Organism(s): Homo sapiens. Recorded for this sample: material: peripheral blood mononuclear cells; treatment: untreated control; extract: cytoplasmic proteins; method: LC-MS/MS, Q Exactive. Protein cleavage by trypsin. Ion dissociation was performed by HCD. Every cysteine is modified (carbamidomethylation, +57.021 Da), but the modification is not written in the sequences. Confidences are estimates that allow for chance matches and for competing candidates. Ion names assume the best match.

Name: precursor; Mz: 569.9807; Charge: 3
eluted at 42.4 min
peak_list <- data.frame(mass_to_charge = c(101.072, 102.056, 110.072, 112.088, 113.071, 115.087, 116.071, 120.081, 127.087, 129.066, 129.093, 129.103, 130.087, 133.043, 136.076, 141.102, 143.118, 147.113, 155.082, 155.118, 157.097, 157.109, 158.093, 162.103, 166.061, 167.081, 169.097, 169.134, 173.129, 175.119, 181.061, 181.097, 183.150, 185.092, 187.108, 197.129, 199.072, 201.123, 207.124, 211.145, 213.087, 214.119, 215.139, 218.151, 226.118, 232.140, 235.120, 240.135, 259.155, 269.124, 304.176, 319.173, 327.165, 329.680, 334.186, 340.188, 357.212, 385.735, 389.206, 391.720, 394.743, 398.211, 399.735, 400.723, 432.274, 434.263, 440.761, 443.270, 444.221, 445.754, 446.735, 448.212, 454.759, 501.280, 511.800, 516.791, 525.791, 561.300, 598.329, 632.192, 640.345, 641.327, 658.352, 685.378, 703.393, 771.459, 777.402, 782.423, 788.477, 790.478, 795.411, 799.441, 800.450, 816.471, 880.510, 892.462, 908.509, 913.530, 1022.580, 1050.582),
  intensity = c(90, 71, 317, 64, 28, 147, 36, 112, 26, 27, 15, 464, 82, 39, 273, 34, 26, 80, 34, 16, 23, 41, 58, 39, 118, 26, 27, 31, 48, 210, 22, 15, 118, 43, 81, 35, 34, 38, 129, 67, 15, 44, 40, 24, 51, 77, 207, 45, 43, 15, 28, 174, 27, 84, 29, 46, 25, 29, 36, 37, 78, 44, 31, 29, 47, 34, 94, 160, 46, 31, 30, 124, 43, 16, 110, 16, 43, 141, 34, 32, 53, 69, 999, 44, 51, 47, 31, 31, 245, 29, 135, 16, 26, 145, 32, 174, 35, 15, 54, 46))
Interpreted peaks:
mz,ion
658.352,y6+
110.072,Imm-H
788.477,a7+
175.119,y1+
235.120,int PH
892.462,y8+
319.173,y3+
816.471,b7+
561.300,y5+
795.411,y7+
207.124,int PH-CO
448.212,y4+
183.150,int LP-CO
120.081,Imm-F
329.680,y6++
102.056,Imm-E
641.327,y6-NH3+
211.145,int LP
112.088,Imm-R-NH3
158.093,y1-NH3+
640.345,y6-H2O+
703.393,b6+
173.129,int SL-CO
432.274,b3+
1050.582,b9+
340.188,int PLE
685.378,b6-H2O+
398.211,y7++
525.791,b9++
185.092,int PS
157.109,y1-H2O+
201.123,int SL
389.206,y7-H2O++
777.402,y7-H2O+
399.735,b7-H2O++
446.735,y8++
304.176,b2+
167.081,int PS-H2O
157.097,int PS-CO
516.791,b9-H2O++
799.441,b7-NH3+
913.530,b8+
Top hit: RFKPSSLPHPLEGSR
Estimated probability: 99%
Next best: none close
Mods: none | Molecular formula: C76H122N24O21 | Backbone bonds with an ion: 10 of 14 | Source protein: Opioid growth factor receptor (OGFR, Q9NZT2) | Protein positions: 294-308 | Organism: Homo sapiens | Order not shown by the fragments: R1-F2, P4-S6, G13-S14